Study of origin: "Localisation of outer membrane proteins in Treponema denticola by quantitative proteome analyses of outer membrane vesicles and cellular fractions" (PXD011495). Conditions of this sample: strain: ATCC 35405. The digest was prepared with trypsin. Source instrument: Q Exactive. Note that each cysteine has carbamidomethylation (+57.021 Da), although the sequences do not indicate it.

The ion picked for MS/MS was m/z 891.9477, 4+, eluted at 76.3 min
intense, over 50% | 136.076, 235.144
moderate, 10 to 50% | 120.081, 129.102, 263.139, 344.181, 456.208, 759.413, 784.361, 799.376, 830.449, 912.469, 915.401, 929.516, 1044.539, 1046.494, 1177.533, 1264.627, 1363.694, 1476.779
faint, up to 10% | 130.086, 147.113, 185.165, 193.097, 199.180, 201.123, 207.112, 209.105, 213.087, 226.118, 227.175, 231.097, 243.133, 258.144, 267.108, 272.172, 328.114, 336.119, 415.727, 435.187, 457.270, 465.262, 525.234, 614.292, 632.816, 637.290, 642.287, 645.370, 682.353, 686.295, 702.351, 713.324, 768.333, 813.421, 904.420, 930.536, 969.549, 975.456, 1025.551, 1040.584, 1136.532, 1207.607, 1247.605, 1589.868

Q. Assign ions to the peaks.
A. Imm-Y (136.076), a(2) (235.144), y(11) (1264.627), y(7) (830.449), b(2) (263.139), y(12) (1363.694), y(8) (929.516), y(1)-H2O (129.102), b(9) (1046.494), y(9) (1044.539), b(10) (1177.533), Imm-F (120.081), y(6) (759.413), y(13) (1476.779), internal-TEL (344.181), internal-PDDK (456.208), y(10) (1207.607), b(8) (975.456), internal-TE (231.097), b(4) (525.234), y(12) 2+ (682.353), internal-LI (227.175), y(1) (147.113), internal-LI-CO (199.180), internal-IE (243.133), y(1)-NH3 (130.086), y(8) 2+ (465.262), y(11) 2+ (632.816), internal-VGYD (435.187), internal-GYD (336.119), internal-PDD (328.114), b(7) (904.420), y(11)-NH3 (1247.605), internal-HA (209.105), y(14) (1589.868), y(5) (645.370), internal-PDDKTE (686.295), internal-PD (213.087), y(2)-H2O (258.144), y(7)-NH3 (813.421), internal-EH (267.108), y(7) 2+ (415.727)

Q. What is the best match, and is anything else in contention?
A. YVFDIEHAAMPDDKTELIIVGYDVANNRVEK
Match probability: 0.99
Lower-ranked matches: nothing close

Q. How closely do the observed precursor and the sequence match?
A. Taking 891.9474 as the calculated m/z, the error equals +0.3 ppm.

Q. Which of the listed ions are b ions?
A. b2, b4, b7, b8, b9 and b10.

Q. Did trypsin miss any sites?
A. The missed-cleavage count is 2, with no cut after K14 and R28.

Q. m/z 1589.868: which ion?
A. Peak at m/z 1589.868, assigned y(14): the last 14 residues (IIVGYDVANNRVEK), charge 1+.